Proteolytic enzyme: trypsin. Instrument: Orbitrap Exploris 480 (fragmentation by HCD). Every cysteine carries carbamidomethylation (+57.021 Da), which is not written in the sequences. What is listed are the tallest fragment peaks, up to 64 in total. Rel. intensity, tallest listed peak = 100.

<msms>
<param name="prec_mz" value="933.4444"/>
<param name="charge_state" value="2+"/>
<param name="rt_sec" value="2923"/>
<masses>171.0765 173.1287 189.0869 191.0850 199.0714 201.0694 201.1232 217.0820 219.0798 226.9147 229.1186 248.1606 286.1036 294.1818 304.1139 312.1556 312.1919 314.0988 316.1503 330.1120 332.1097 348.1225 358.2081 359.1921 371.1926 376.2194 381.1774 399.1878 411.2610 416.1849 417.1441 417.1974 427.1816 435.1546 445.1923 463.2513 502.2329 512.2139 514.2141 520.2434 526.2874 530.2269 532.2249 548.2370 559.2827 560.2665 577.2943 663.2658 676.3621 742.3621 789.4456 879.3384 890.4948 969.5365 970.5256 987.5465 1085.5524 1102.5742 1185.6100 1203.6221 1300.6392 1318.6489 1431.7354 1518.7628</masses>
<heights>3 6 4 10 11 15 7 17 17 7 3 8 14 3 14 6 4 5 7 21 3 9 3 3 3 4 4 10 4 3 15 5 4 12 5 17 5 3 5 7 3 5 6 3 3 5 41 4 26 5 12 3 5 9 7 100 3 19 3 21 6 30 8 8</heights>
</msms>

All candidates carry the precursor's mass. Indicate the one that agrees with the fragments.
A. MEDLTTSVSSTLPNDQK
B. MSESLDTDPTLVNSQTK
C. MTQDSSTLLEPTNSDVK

MSESLDTDPTLVNSQTK, choice B.

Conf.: 99%
Fragment annotation: 248.1606 [y2], 376.2194 [y3], 463.2513 [y4], 577.2943 [y5], 676.3621 [y6], 789.4456 [y7], 890.4948 [y8], 987.5465 [y9], 1102.5742 [y10], 1203.6221 [y11], 1318.6489 [y12], 1431.7354 [y13], 1518.7628 [y14], 219.0798 [b2], 348.1225 [b3], 435.1546 [b4], 548.2370 [b5], 663.2658 [b6], 879.3384 [b8], 358.2081 [y3-H2O], 359.1921 [y3-NH3], 559.2827 [y5-H2O], 560.2665 [y5-NH3], 969.5365 [y9-H2O], 970.5256 [y9-NH3], 1085.5524 [y10-NH3], 1185.6100 [y11-H2O], 1300.6392 [y12-H2O], 201.0694 [b2-H2O], 330.1120 [b3-H2O], 417.1441 [b4-H2O], 530.2269 [b5-H2O], 191.0850 [a2], 520.2434 [a5], 173.1287 [internal SL-CO], 189.0869 [internal SE-CO], 199.0714 [internal SE-H2O], 201.1232 [internal SL], 217.0820 [internal SE], 229.1186 [internal LD], 286.1036 [internal SES-H2O], 294.1818 [internal PTL-H2O], 304.1139 [internal SES], 312.1919 [internal PTL], 314.0988 [internal DTD-H2O], 316.1503 [internal SLD], 332.1097 [internal DTD], 411.2610 [internal PTLV], 417.1974 [internal SESL], 445.1923 [internal ESLD]